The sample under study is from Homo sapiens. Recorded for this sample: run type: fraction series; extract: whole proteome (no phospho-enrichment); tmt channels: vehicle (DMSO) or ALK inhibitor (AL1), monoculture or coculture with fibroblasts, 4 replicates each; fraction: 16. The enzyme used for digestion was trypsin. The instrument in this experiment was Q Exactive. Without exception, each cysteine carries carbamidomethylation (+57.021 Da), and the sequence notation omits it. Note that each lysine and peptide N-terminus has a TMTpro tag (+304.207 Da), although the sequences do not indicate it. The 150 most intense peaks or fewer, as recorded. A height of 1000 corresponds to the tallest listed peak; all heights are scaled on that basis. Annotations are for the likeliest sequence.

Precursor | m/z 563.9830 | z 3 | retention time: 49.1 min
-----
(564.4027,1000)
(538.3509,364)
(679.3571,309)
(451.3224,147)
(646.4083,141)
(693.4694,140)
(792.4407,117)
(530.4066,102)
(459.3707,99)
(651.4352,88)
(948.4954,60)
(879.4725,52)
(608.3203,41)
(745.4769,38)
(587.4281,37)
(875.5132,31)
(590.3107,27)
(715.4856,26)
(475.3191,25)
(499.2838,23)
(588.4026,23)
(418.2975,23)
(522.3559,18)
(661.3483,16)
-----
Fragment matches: 451.32 -> y(1) +K, 538.35 -> y(2) +S, 651.44 -> y(3) +L, 608.32 -> b(3) +SES, 679.36 -> b(4) +A, 792.44 -> b(5) +L, 879.47 -> b(6) +S, 590.31 -> b(3)-H2O, 661.35 -> b(4)-H2O
Interpretation: SESALSCLSK (very strong)
Modified residues: only the fixed ones | Chemical formula: C59[13C]14H126N14[15N]4O24S | Theoretical neutral mass: 1688.9264 Da | Explained intensity: 39% | Backbone bonds with an ion: 7 of 9 | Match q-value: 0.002 | Source protein: ATP-dependent RNA helicase DDX24 (DDX24, Q9GZR7) | Organism: Homo sapiens | Measured neutral mass: 1688.927 Da